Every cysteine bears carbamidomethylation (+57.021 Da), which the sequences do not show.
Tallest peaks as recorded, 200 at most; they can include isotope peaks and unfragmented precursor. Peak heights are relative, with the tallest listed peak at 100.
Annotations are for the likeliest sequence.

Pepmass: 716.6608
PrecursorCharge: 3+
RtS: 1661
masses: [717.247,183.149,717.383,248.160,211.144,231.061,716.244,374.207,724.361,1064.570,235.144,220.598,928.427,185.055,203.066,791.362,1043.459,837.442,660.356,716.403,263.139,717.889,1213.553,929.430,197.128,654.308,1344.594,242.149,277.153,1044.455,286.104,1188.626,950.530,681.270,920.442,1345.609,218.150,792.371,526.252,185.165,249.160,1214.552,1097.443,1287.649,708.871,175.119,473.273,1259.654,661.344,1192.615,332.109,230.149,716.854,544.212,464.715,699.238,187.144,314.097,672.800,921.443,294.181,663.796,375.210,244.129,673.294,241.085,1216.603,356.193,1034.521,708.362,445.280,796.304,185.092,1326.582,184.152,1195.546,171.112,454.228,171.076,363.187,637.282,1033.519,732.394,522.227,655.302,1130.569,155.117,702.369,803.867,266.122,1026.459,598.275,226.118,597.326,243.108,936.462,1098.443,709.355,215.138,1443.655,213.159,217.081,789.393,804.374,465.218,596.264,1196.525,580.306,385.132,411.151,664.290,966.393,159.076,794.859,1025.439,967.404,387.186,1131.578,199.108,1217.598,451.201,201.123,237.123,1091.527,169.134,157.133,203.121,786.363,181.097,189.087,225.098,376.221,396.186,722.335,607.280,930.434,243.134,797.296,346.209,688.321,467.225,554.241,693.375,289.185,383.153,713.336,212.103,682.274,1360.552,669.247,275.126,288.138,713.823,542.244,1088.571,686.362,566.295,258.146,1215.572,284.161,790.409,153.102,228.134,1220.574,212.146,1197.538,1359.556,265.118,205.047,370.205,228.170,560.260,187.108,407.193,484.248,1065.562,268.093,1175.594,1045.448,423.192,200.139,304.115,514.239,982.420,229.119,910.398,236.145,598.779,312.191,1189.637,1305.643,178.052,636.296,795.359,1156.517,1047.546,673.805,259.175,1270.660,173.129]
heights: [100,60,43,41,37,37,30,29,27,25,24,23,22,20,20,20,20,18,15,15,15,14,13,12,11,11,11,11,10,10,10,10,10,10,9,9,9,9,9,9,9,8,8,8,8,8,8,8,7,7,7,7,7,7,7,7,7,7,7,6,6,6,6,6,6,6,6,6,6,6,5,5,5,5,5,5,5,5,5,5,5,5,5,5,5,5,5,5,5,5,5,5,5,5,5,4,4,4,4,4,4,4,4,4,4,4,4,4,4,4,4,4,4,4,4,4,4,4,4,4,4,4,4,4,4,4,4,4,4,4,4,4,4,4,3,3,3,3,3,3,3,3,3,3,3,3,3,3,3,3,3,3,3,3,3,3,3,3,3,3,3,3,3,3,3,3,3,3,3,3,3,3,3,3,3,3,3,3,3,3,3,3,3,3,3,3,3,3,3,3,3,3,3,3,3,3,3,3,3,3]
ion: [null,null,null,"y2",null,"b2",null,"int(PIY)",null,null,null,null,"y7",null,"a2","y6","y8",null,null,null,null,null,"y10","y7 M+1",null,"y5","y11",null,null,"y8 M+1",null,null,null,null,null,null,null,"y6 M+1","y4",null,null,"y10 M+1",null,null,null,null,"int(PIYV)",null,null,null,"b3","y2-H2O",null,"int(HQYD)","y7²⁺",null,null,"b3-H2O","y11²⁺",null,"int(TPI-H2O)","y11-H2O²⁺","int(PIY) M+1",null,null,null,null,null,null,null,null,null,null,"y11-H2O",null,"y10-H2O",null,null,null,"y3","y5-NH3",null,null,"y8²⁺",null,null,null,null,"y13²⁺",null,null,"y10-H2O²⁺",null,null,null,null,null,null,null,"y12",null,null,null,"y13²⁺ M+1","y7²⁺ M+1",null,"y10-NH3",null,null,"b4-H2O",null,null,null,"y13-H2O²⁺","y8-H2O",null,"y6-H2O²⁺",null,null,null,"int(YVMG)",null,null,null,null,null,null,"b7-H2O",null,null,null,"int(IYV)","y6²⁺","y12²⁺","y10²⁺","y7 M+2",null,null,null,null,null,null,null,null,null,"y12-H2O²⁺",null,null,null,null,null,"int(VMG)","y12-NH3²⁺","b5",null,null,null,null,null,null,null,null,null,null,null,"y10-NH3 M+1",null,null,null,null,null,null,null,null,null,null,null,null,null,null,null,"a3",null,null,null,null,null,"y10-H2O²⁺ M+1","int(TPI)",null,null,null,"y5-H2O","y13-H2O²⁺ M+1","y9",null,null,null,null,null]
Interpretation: DDTPIYVMGIN(deam)HHQYDTK
ID confidence: firm
Next best: n/a
PTMs: deamidation on N11 | Elemental formula: C94H138N24O32S | Calculated monoisotopic mass: 2146.9630 Da | Matched intensity: 30% | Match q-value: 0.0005 | Measured neutral mass: 2146.961 Da

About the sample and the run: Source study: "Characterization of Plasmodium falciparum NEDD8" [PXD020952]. Material from Plasmodium falciparum D10 was analysed. Recorded for this sample: strain: D10; material: asexual erythrocytic stage parasites (saponin-isolated); treatment: anti-HA immunoprecipitation; medium: RPMI1640-albumax in human erythrocytes; time: asynchronous culture; extract: anti-HA immunoprecipitate, in-gel trypsin digest. The proteins were cleaved with trypsin. The measurements used Q Exactive HF as the mass spectrometer and HCD for fragmentation.